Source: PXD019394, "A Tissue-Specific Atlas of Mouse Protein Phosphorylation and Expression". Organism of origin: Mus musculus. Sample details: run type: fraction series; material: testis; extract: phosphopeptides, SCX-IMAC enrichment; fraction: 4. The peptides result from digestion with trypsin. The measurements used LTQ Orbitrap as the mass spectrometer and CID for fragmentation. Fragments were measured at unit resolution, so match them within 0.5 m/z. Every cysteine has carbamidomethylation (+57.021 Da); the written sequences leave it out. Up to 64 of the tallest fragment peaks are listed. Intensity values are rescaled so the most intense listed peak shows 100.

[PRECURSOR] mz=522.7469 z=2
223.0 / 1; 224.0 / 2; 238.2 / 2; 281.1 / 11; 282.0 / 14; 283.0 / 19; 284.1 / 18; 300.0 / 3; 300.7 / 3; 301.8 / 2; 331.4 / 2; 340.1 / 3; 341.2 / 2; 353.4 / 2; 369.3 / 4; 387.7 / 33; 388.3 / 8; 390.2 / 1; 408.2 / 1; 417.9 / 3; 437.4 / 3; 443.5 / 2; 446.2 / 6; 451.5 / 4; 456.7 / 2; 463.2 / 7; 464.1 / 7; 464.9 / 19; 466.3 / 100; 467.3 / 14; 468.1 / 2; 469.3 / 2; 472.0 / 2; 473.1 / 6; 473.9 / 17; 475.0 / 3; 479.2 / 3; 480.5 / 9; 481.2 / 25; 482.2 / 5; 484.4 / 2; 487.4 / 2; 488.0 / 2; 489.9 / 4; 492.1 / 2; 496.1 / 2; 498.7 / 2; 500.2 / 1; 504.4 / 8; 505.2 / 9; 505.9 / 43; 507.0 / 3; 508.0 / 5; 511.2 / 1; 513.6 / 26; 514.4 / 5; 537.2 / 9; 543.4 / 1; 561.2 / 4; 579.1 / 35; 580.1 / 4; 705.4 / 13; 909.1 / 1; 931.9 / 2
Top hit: ATS[Phospho]PAAPPPR (confidence 90%) or AT[Phospho]SPAAPPPR (confidence 10%)
The fragments leave the site open.
PTMs: phosphorylation on S3; Calculated mass: 1043.4801 Da; Intensity explained: 54%
Peak assignments (best match): 369.3 y3 | 466.3 y4 | 537.2 y5 | 705.4 y7 | 353.4 y7++ | 340.1 b3 | 508.0 b5 | 579.1 b6 | 387.7 y8-H3PO4++ | 481.2 b6-H3PO4 | 561.2 b6-H2O | 473.9 precursor-H3PO4++ | 513.6 precursor-H2O++ | 467.3 y4 isotope | 482.2 b6-H3PO4 isotope | 580.1 b6 isotope